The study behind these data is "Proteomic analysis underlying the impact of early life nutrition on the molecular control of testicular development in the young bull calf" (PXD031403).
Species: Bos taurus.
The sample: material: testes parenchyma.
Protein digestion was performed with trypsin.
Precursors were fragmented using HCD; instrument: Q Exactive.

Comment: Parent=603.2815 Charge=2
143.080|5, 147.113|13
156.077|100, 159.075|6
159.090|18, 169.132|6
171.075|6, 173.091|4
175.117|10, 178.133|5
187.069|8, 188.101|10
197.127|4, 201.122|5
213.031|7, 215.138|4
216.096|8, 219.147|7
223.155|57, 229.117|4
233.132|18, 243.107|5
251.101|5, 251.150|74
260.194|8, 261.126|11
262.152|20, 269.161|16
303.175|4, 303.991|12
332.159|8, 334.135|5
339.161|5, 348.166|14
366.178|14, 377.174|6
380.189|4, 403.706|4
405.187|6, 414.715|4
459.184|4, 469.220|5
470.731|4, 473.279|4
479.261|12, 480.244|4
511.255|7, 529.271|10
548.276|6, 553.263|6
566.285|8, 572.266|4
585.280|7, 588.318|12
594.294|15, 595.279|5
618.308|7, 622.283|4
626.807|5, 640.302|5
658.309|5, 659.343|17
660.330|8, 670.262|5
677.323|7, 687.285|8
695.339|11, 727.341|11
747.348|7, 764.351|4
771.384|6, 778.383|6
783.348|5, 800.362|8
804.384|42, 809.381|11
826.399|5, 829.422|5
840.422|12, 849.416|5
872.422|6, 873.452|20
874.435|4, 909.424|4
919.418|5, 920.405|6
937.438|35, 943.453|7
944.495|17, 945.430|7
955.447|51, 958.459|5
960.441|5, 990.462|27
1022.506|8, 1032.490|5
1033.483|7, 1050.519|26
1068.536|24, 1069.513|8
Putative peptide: NTWGEQIDSR 0.90
Molecular formula: C50H76N16O19
Error: +1.0 ppm
Backbone bonds with an ion: 7 of 9
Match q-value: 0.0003
Peak assignments:
ion	m/z
y1	175.117
y2	262.152
y3	377.174
y5	618.308
y6	747.348
y7	804.384
y8	990.462
b2	216.096
a2	188.101
immonium W	159.090